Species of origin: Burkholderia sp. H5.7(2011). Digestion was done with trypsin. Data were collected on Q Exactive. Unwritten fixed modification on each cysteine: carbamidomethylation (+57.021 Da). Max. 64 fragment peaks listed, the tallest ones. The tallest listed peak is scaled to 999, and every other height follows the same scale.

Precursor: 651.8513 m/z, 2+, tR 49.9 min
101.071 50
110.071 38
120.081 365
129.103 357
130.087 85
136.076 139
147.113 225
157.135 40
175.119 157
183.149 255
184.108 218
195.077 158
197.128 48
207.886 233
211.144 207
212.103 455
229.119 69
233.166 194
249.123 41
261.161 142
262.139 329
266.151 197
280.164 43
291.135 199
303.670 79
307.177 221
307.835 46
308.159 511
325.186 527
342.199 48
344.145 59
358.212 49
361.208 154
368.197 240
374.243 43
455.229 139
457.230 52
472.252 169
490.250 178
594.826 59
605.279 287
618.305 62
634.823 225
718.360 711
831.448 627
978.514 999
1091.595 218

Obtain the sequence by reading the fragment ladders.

The neutral mass is 1301.688 Da for the 2+ precursor at m/z 651.8513.

Stepping through the y ions from the C-terminus, beginning from water plus a proton (19.018):
y1 147.113: +128.095 = K
y2 262.139: +115.026 = D
y3 361.208: +99.069 = V
y4 490.250: +129.042 = E
y5 605.279: +115.029 = D
y6 718.360: +113.081 = L/I
y7 831.448: +113.088 = L/I
y8 978.514: +147.066 = F
y9 1091.595: +113.081 = L/I
What remains between the final y ion and the whole peptide (MH+)? 211.10 = a gap that fits N + P (order open)

The b-ion series, read from the N-terminus, with a start of 1.007 (one proton):
b2 212.103: +211.096 = a gap that fits N + P (order open)
b3 325.186: +113.083 = L/I
b4 472.252: +147.066 = F

Together the steps give [gap 211.096]LFLLDEVDK, with each open stretch written as its mass. L = Leu or Ile.

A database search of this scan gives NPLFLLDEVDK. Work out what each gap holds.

The gap of 211.096 is NP, calculated 211.096.
Calculated mass 1301.687 Da; observed 1301.688 Da.

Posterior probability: 99%
Matched peaks: 120.081 F immonium, 129.103 y1-H2O+, 130.087 y1-NH3+, 147.113 y1+, 183.149 internal PL-CO, 184.108 a2+, 195.077 b2-NH3+, 211.144 internal PL, 212.103 b2+, 229.119 internal LD, 233.166 internal LF-CO, 261.161 internal LF, 262.139 y2+, 307.177 b3-H2O+, 308.159 b3-NH3+, 325.186 b3+, 342.199 internal LLD, 344.145 internal DEV, 358.212 internal PLF, 361.208 y3+, 374.243 internal LFL, 455.229 b4-NH3+, 457.230 internal LDEV, 472.252 b4+, 490.250 y4+, 594.826 y10++, 605.279 y5+, 718.360 y6+, 831.448 y7+, 978.514 y8+, 1091.595 y9+